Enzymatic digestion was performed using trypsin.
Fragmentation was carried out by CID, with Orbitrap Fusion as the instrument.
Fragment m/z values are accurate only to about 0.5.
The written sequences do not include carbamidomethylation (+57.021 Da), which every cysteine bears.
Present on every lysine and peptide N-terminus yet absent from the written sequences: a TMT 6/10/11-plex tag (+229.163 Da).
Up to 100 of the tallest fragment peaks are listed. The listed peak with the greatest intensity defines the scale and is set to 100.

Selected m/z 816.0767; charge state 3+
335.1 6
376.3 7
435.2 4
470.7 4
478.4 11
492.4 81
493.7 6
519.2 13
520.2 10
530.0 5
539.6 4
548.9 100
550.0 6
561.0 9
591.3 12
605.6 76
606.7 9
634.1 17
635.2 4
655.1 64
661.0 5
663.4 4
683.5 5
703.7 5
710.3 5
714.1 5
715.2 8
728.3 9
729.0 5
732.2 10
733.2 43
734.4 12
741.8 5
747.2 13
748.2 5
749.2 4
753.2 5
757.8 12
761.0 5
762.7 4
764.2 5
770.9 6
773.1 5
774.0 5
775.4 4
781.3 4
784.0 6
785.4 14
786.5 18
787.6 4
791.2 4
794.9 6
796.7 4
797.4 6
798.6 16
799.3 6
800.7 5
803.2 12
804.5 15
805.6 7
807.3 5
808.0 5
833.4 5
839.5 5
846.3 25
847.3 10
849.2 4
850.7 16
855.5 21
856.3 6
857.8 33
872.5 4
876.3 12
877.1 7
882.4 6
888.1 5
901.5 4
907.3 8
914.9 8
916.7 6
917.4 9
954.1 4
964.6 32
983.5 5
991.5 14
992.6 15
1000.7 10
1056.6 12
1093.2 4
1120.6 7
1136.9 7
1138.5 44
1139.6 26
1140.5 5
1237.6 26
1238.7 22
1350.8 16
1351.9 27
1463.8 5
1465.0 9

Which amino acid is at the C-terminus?
Residue: arginine (R).

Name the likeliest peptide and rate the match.
GDESDLHLIVFDELDAICR (prob. 99%)

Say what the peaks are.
{"y2": 335.1, "b7²⁺": 492.4, "y4": 519.2, "b8²⁺": 548.9, "b9²⁺": 605.6, "y5": 634.1, "y5 isotope": 635.2, "b10²⁺": 655.1, "b11²⁺": 728.3, "y12²⁺": 732.2, "b5": 733.2, "y6": 747.2, "y6 isotope": 748.2, "b6": 846.3, "b6 isotope": 847.3, "b13²⁺": 850.7, "y14²⁺": 857.8, "y7": 876.3, "b15²⁺": 964.6, "b7": 983.5, "y8": 991.5, "b17²⁺": 1056.6, "y9": 1138.5, "y9 isotope": 1139.6, "y10": 1237.6, "y10 isotope": 1238.7, "y11": 1350.8, "y12": 1463.8}

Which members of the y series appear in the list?
y2, y4, y5, y6, y7, y8, y9, y10, y11, y12 and y14.

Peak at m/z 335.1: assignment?
The peak at m/z 335.1 comes from y2, that is, the last 2 residues (CR), charge 1+.